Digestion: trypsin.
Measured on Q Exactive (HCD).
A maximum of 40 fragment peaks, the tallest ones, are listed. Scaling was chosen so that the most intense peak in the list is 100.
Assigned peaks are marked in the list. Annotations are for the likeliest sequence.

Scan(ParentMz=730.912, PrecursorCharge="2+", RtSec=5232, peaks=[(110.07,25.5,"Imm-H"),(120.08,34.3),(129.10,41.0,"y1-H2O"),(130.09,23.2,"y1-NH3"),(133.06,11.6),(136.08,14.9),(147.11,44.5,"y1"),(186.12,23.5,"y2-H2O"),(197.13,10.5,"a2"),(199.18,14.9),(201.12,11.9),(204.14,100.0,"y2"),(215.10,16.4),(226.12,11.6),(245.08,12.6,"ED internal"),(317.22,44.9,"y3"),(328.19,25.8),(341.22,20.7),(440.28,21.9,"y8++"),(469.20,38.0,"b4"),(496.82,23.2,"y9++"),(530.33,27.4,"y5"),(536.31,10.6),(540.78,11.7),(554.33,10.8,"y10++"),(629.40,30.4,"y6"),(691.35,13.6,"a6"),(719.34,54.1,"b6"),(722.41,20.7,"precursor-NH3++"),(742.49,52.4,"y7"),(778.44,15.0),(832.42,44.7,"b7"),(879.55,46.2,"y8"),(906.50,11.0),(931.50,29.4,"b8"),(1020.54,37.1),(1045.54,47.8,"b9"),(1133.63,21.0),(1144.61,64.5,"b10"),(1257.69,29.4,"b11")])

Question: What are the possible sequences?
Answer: [Gln->pyro-Glu]-QLEDLHLVNVLGK
Chance of being right: 0.99

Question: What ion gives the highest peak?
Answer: Identity of m/z 204.14: y2 - the last 2 residues (GK), charge 1+.

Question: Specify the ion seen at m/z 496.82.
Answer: m/z 496.82 is due to y9++, that is, the last 9 residues (LHLVNVLGK), charge 2+.